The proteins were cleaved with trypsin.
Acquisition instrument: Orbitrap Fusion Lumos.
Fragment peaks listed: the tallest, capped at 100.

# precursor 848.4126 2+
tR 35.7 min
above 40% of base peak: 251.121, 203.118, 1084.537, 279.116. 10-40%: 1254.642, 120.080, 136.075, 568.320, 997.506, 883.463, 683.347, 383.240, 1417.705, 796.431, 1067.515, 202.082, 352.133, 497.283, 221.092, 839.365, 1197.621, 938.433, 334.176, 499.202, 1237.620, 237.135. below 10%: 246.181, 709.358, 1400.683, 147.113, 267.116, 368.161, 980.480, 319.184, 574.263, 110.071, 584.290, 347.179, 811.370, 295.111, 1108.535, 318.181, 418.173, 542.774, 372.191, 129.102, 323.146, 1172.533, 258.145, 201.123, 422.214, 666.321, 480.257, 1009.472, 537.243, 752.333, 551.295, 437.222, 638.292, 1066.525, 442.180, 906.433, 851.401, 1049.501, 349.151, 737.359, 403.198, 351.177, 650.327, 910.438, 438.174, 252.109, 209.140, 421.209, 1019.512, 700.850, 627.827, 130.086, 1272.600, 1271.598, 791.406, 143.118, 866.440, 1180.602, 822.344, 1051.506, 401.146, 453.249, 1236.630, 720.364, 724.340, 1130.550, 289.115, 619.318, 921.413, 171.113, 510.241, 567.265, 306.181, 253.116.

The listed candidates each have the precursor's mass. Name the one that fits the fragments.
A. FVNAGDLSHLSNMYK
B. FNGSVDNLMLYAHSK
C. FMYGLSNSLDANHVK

C fits best. Matched b and y ions: 1 for A, 1 for B and 19 for C.

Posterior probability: 0.99
Labelled peaks:
147.113 y1
246.181 y2
383.240 y3
497.283 y4
568.320 y5
683.347 y6
796.431 y7
883.463 y8
997.506 y9
1084.537 y10
542.774 y10^2
1197.621 y11
1254.642 y12
627.827 y12^2
1417.705 y13
709.358 y13^2
279.116 b2
442.180 b3
499.202 b4
129.102 y1-H2O
130.086 y1-NH3
480.257 y4-NH3
551.295 y5-NH3
666.321 y6-NH3
866.440 y8-NH3
980.480 y9-NH3
1066.525 y10-H2O
1067.515 y10-NH3
1180.602 y11-NH3
1236.630 y12-H2O
1237.620 y12-NH3
619.318 y12-NH3^2
1400.683 y13-NH3
700.850 y13-NH3^2
251.121 a2
143.118 internal-GL-CO
171.113 internal-GL
201.123 internal-LS
202.082 internal-SN
209.140 internal-HV-CO
221.092 internal-YG
237.135 internal-HV
252.109 internal-NH
258.145 internal-GLS
267.116 internal-MY-CO
289.115 internal-SNS
295.111 internal-MY
323.146 internal-ANH
334.176 internal-YGL
351.177 internal-NHV
352.133 internal-MYG
372.191 internal-GLSN
421.209 internal-YGLS
422.214 internal-ANHV
438.174 internal-DANH
110.071 H immonium
120.080 F immonium
136.075 Y immonium